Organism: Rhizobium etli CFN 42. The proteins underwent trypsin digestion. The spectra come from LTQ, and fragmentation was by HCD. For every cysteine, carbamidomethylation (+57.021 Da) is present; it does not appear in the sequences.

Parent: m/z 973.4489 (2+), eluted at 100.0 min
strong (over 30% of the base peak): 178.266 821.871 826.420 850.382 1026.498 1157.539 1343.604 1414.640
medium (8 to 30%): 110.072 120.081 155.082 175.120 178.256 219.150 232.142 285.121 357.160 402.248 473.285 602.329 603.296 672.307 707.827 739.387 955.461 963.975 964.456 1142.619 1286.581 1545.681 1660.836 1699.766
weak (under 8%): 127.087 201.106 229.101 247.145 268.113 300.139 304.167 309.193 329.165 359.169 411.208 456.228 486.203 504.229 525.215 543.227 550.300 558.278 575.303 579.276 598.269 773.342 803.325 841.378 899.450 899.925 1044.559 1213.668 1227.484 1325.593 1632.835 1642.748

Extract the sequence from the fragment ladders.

With a charge of 2+, the precursor at m/z 973.4489 amounts to 1944.883 Da as a neutral molecule.

With water plus a proton (19.018) as the starting point, the y ladder from the C-terminus reads:
y1 175.120: +156.102 = R
y2 232.142: +57.022 = G
y4 402.248: +170.106 = a mass that would fit A + V, or G + L/I
y5 473.285: +71.037 = A
y6 602.329: +129.044 = E
y7 739.387: +137.058 = H
y8 826.420: +87.033 = S
y9 955.461: +129.041 = E
y10 1026.498: +71.037 = A
y11 1157.539: +131.041 = M
y12 1286.581: +129.042 = E
y13 1343.604: +57.023 = G
y14 1414.640: +71.036 = A
y15 1545.681: +131.041 = M
y16 1642.748: +97.067 = P
y17 1699.766: +57.018 = G
Delta (MH+ - last y): 246.12 = a mass that would fit F + V

b series, read from the N-terminus, starting from a proton (1.007):
b2 247.145: +246.138 = a mass that would fit F + V
b3 304.167: +57.022 = G
b ion 603.296: +299.129 = a stretch of undetermined residues

These steps get as far as [246.138]GPMAGEMAESHEA[170.106]GR, leaving the gaps open.

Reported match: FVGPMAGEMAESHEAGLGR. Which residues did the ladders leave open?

- FV: calculated 246.137, observed 246.138
- GL: calculated 170.106, observed 170.106
Its calculated mass is 1944.882 Da, and the precursor gives 1944.883.

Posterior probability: 99%
Fragment matches: {"110.072": "immonium H", "120.081": "immonium F", "127.087": "GP-CO internal", "155.082": "GP internal", "175.120": "y1", "201.106": "PM-CO internal", "219.150": "a2", "229.101": "PM internal", "232.142": "y2", "247.145": "b2", "300.139": "PMA internal", "304.167": "b3", "357.160": "GPMA internal", "402.248": "y4", "473.285": "y5", "486.203": "PMAGE internal", "575.303": "a6", "579.276": "y11++", "602.329": "y6", "603.296": "b6", "672.307": "y13++", "707.827": "y14++", "739.387": "y7", "773.342": "y15++", "821.871": "y16++", "826.420": "y8", "841.378": "y17-H2O++", "850.382": "y17++", "899.925": "y18++", "955.461": "y9", "964.456": "prec-H2O++", "1026.498": "y10", "1157.539": "y11", "1286.581": "y12", "1325.593": "y13-H2O", "1343.604": "y13", "1414.640": "y14", "1545.681": "y15", "1642.748": "y16", "1699.766": "y17"}